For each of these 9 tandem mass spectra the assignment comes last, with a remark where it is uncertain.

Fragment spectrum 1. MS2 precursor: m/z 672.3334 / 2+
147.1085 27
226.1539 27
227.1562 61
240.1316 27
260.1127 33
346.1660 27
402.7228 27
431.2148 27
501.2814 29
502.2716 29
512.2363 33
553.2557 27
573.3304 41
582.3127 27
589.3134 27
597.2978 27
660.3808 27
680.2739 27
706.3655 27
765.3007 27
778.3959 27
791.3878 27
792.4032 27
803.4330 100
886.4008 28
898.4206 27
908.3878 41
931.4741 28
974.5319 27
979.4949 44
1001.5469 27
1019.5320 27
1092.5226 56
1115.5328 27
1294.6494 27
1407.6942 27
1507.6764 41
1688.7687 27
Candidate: unidentified

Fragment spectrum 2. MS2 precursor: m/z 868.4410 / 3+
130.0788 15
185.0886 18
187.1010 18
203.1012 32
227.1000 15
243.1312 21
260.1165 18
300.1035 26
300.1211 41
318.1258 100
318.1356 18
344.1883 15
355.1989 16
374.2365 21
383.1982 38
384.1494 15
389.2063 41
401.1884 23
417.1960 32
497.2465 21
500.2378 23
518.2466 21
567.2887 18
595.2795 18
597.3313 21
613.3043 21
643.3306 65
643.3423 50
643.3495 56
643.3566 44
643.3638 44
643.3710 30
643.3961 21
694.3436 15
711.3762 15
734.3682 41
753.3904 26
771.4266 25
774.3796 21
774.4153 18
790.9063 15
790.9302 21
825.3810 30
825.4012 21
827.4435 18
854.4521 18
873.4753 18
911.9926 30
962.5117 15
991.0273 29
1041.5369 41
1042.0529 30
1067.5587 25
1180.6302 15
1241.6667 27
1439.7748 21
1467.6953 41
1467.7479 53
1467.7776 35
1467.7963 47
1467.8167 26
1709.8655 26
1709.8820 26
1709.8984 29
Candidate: unknown

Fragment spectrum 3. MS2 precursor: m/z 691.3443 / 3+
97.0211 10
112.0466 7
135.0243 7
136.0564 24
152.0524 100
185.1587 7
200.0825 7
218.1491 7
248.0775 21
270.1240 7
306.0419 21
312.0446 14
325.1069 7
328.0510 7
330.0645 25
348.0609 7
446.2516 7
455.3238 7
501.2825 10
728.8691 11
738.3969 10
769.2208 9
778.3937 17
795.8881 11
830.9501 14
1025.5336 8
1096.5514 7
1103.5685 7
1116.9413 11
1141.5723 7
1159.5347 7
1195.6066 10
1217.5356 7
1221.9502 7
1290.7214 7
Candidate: unidentified

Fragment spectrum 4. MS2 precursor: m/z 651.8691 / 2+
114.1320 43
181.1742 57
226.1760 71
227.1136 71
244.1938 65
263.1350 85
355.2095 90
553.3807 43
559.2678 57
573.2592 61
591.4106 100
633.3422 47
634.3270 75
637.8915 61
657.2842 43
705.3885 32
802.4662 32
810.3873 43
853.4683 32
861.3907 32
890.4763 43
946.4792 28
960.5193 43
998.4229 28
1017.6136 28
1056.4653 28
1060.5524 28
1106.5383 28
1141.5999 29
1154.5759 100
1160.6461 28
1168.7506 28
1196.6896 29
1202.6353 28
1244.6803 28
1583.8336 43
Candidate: unknown

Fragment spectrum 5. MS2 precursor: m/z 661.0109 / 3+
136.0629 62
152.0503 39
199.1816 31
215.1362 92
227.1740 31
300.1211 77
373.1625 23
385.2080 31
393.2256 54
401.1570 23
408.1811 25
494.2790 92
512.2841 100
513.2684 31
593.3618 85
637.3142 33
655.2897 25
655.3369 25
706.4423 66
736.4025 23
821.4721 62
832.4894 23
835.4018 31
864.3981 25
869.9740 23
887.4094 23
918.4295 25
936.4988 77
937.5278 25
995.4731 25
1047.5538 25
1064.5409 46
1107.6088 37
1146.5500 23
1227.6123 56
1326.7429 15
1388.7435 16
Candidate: EIPSDIVYQDDLVTAFR
ID confidence: very likely
Calculated mass: 1979.9840 Da
Precursor error: +13.5 ppm
Bond coverage: 8 of 16
Order taken from the database: E1-I6, L12-V13, A15-R17
Marked peaks: 215.1362 = a2, 494.2790 = y4, 936.4988 = y8, 300.1211 = int PSD, 706.4423 = y6, 821.4721 = y7, 1227.6123 = y10, 393.2256 = y3, 1064.5409 = y9, 637.3142 = b6-H2O, 655.3369 = b6, 736.4025 = b7-H2O

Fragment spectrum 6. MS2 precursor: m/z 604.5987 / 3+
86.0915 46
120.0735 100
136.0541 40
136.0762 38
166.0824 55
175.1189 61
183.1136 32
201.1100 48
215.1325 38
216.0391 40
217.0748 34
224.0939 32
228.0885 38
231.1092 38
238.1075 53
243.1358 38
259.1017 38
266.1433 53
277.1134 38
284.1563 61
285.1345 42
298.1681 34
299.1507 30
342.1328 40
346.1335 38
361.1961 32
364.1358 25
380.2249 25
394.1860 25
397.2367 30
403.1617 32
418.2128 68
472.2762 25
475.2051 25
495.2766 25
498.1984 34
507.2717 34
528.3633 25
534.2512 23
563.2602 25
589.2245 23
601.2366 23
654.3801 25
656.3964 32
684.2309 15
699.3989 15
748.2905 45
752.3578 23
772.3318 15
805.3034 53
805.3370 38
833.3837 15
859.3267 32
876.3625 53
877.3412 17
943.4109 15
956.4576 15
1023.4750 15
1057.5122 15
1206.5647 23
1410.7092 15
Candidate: EAYGPASIFAGSY[+79.9663]GWR
ID confidence: very likely
Calculated mass: 1810.7716 Da
Precursor error: +1.5 ppm
Bond coverage: 5 of 15
Order taken from the database: E1-A10, S12-Y13
Marked peaks: 418.2128 = y3, 175.1189 = y1, 805.3034 = y6, 748.2905 = y5, 136.0762 = immonium Y, 346.1335 = b3-H2O, 361.1961 = y2, 403.1617 = y6(2+), 859.3267 = y7-NH3

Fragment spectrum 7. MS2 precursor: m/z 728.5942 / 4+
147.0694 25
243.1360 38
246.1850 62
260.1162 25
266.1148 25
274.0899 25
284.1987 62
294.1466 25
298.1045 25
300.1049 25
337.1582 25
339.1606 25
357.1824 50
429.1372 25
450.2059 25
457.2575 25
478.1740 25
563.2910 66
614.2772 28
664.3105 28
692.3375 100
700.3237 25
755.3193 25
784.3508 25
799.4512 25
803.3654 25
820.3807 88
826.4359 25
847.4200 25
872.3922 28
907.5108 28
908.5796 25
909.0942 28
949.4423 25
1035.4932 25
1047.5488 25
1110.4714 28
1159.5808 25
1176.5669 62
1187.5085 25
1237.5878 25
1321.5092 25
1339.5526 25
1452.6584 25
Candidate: AVIESENS[+79.9663]AERDQLLENLQEGMEVK
ID confidence: toss-up
Next best: AVIES[+79.9663]ENSAERDQLLENLQEGMEVK - long shot
Positional isomers that this scan does not fully resolve.
Marked peaks for the leading candidate: 692.3375 = y6, 820.3807 = y7, 563.2910 = y5, 246.1850 = y2, 284.1987 = b3, 1176.5669 = y10, 357.1824 = int DQL, 755.3193 = b13(2+), 803.3654 = y7-NH3

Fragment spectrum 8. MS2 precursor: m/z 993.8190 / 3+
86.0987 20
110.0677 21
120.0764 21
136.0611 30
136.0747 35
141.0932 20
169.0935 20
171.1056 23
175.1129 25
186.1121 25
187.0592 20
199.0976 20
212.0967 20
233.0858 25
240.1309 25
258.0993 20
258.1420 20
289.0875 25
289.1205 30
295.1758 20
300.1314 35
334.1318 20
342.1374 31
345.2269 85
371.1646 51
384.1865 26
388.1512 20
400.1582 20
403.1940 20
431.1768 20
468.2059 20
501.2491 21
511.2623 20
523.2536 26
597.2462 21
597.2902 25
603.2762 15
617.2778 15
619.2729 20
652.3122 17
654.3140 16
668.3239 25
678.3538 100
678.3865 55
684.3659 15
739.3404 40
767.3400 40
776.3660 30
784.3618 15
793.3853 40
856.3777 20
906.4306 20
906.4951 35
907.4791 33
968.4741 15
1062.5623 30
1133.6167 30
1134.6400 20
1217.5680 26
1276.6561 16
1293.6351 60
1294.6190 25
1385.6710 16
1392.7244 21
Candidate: APAMMAGHSLGEYSALVC[+57.0215]AGVIDFADAVR
ID confidence: very likely
Calculated mass: 2978.4089 Da
Precursor error: +8.8 ppm
Bond coverage: 9 of 28
Order taken from the database: A1-A3, M4-H8, S9-L16, G20-I22, F24-D26, A27-R29
Marked peaks: 678.3538 = y6, 345.2269 = y3, 1293.6351 = y12, 739.3404 = a8, 767.3400 = b8, 793.3853 = y7, 136.0747 = immonium Y, 1062.5623 = y10, 776.3660 = y7-NH3, 1133.6167 = y11, 240.1309 = b3, 1392.7244 = y13, 86.0987 = immonium L/I

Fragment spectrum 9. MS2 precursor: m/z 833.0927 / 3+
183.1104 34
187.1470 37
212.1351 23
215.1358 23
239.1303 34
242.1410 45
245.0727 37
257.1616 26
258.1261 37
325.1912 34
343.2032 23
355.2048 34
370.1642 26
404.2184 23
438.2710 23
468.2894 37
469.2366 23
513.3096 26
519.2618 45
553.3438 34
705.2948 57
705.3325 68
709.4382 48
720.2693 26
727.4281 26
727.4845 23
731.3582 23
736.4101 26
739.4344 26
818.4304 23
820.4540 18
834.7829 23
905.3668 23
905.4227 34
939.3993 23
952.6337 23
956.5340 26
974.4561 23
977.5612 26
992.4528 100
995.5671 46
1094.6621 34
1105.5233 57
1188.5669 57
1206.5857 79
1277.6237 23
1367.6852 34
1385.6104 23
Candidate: LQTLGLTQGTVVTIS[+79.9663]AEGEDEQK
ID confidence: likely
Next best: LQTLGLTQGTVVT[+79.9663]ISAEGEDEQK - long shot
Positional isomers that this scan does not fully resolve.
Marked peaks for the leading candidate: 1188.5669 = y11-H3PO4, 705.2948 = y6, 709.4382 = b7-H2O, 995.5671 = b10-H2O, 325.1912 = b3-H2O, 257.1616 = y2-H2O, 513.3096 = b5, 727.4281 = b7, 343.2032 = b3, 404.2184 = y3, 438.2710 = b4-H2O, 905.3668 = y8, 1385.6104 = y12

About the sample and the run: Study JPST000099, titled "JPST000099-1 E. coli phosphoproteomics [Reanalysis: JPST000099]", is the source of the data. The origin of the sample is Escherichia coli. Digestion of the proteins employed trypsin. Instrument = TripleTOF 5600.